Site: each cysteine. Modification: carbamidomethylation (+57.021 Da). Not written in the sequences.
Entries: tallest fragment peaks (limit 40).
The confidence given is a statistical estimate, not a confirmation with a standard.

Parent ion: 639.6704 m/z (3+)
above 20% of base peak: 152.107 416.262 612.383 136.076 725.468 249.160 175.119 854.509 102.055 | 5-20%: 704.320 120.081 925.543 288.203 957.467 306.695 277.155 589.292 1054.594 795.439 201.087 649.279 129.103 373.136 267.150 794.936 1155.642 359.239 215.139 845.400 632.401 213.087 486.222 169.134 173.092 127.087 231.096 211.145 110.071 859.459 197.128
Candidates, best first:
1) YLGGEELTEAEIK[Crotonyl]GALR 99%
Modifications: crotonylation on K13 | Precursor error: +0.1 ppm | Matched intensity: 66% | Bond coverage: 12 of 16 | Protein match: Elongation factor G (fusA, P0A6N0) | Protein positions: 237-253 | Taxon: Escherichia coli | Order not fixed by the main ion series: Y1-L2, G3-E6
Peak identities:
| m/z | ion |
|---|---|
| 102.06 | E immonium |
| 136.08 | Y immonium |
| 173.09 | int. EA-28 |
| 175.12 | y1 |
| 197.13 | int. LT-18 |
| 201.09 | int. EA |
| 213.09 | int. TE-18 |
| 215.14 | int. LT |
| 231.10 | int. TE |
| 249.16 | a2 |
| 277.16 | b2 |
| 288.20 | y2 |
| 306.70 | y5(2+) |
| 359.24 | y3 |
| 373.14 | int. GGEE |
| 416.26 | y4 |
| 612.38 | y5 |
| 649.28 | b6 |
| 725.47 | y6 |
| 845.40 | b8-18 |
| 854.51 | y7 |
| 925.54 | y8 |
| 1054.59 | y9 |
| 1155.64 | y10 |

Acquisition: Sample source (organism): Escherichia coli. Recorded for this sample: material: whole-cell protein; genotype: wild type; extract: crotonyl-lysine peptide enrichment. Protein cleavage by trypsin. For these measurements the instrument was Q Exactive and fragmentation was done by HCD.